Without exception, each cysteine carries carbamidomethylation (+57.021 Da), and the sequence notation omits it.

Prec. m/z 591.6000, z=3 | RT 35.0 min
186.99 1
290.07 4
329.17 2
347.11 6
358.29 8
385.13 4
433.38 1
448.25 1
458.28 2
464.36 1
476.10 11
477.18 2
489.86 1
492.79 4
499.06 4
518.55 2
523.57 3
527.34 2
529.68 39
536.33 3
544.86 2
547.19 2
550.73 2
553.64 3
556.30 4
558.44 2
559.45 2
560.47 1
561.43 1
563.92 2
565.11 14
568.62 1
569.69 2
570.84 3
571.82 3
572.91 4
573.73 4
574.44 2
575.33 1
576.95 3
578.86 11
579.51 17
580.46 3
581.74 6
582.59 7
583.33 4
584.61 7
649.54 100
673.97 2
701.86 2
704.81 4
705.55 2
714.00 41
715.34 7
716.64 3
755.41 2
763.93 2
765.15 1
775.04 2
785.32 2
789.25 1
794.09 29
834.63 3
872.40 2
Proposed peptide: DACEPESGPDPSTVRR (confidence 0.99)
Modifications: only the fixed ones; Mass error: -0.8 ppm; Bonds covered: 6 of 15; Precursor neutral mass: 1771.778 Da
Fragment annotation:
186.99 1 n/a
290.07 4 n/a
329.17 2 n/a
347.11 6 b3+
358.29 8 n/a
385.13 4 n/a
433.38 1 n/a
448.25 1 n/a
458.28 2 n/a
464.36 1 n/a
476.10 11 b4+
477.18 2 b4+ isotope
489.86 1 n/a
492.79 4 y9++
499.06 4 n/a
518.55 2 n/a
523.57 3 n/a
527.34 2 n/a
529.68 39 b10++ or y14+++
536.33 3 y10++
544.86 2 n/a
547.19 2 n/a
550.73 2 n/a
553.64 3 n/a
556.30 4 n/a
558.44 2 n/a
559.45 2 n/a
560.47 1 n/a
561.43 1 n/a
563.92 2 n/a
565.11 14 n/a
568.62 1 n/a
569.69 2 n/a
570.84 3 n/a
571.82 3 n/a
572.91 4 n/a
573.73 4 n/a
574.44 2 n/a
575.33 1 n/a
576.95 3 n/a
578.86 11 n/a
579.51 17 n/a
580.46 3 n/a
581.74 6 n/a
582.59 7 n/a
583.33 4 n/a
584.61 7 n/a
649.54 100 y12++
673.97 2 n/a
701.86 2 n/a
704.81 4 n/a
705.55 2 n/a
714.00 41 y13++
715.34 7 y6+
716.64 3 n/a
755.41 2 n/a
763.93 2 n/a
765.15 1 n/a
775.04 2 n/a
785.32 2 n/a
789.25 1 n/a
794.09 29 y14++
834.63 3 n/a
872.40 2 n/a

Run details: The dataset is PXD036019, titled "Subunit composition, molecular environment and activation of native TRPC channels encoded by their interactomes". The study covers Mus musculus and Rattus norvegicus. Sample details: material: brain plasma membrane-enriched fraction; extract: solubilised in ComplexioLyte CL-91. Peptides were generated by digestion with trypsin. The fragment scans are low resolution (about ±0.5 m/z).